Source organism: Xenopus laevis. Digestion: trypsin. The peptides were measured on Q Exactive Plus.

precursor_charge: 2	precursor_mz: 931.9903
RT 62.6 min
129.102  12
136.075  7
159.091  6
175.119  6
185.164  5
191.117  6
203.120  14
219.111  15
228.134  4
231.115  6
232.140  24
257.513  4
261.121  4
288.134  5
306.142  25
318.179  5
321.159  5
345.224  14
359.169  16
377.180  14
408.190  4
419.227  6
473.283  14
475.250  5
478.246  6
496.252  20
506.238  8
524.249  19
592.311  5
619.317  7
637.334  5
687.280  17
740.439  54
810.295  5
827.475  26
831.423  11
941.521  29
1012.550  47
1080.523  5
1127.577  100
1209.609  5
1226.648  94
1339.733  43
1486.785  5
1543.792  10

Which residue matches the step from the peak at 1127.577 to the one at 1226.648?
The spacing comes out at 99.071. That corresponds to valine (V), residue mass 99.068.

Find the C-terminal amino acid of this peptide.
Arginine [R].

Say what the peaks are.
{"y1 +R": 175.119, "y2 +G": 232.140, "y3 +I": 345.224, "y4 +Q": 473.283, "y7 +PGI": 740.439, "y8 +S": 827.475, "y9 +N": 941.521, "y10 +A": 1012.550, "y11 +D": 1127.577, "y12 +V": 1226.648, "y13 +I": 1339.733, "y14 +F": 1486.785, "b2 +AF": 219.111, "b4 +TG": 377.180, "b5 +F": 524.249, "b6 +I": 637.334, "y12-NH3": 1209.609, "b4-H2O": 359.169, "b5-H2O": 506.238, "b6-H2O": 619.317, "a2": 191.117, "a5": 496.252, "internal-FTG-H2O": 288.134, "internal-FTG": 306.142, "internal-GFI": 318.179, "internal-TGFI": 419.227}

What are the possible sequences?
  AFTGFIVDANSPGIQIGR (99%)

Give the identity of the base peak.
m/z 1127.577 represents y11, namely the last 11 residues (DANSPGIQIGR), charge 1+.